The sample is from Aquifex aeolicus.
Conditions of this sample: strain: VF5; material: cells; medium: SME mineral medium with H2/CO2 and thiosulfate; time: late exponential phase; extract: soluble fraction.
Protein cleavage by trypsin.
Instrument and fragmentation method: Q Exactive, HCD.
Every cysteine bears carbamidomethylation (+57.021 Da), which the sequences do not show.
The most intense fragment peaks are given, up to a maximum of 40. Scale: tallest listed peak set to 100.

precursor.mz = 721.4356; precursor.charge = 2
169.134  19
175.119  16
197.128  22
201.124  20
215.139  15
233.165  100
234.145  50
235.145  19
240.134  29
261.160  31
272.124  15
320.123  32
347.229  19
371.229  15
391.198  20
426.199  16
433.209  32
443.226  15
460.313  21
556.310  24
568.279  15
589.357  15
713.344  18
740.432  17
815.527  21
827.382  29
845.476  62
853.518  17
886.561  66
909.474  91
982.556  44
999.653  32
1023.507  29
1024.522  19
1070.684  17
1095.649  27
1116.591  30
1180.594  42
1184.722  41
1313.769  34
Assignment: KENAIALLELLSK
ID confidence: 99%
Mods: none | Formula: C65H116N16O20 | Calculated mass: 1440.8552 Da | Error: +1.0 ppm | Bond coverage: 11 of 12 | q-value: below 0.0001 | From protein: RNA ligase (aq_1106, O67191) | Position in protein: 310-322 | Protein's organism: Aquifex aeolicus | Neutral mass: 1440.857 Da | Order taken from the database: S12-K13
Peak identities:
int LS 201.124
y2+ 234.145
b2-H2O+ 240.134
y3+ 347.229
b4-NH3+ 426.199
b4+ 443.226
y4+ 460.313
b5+ 556.310
y5+ 589.357
b7+ 740.432
y7+ 815.527
b8+ 853.518
y8+ 886.561
b9+ 982.556
y9+ 999.653
y10+ 1070.684
b10+ 1095.649
y11+ 1184.722
y12+ 1313.769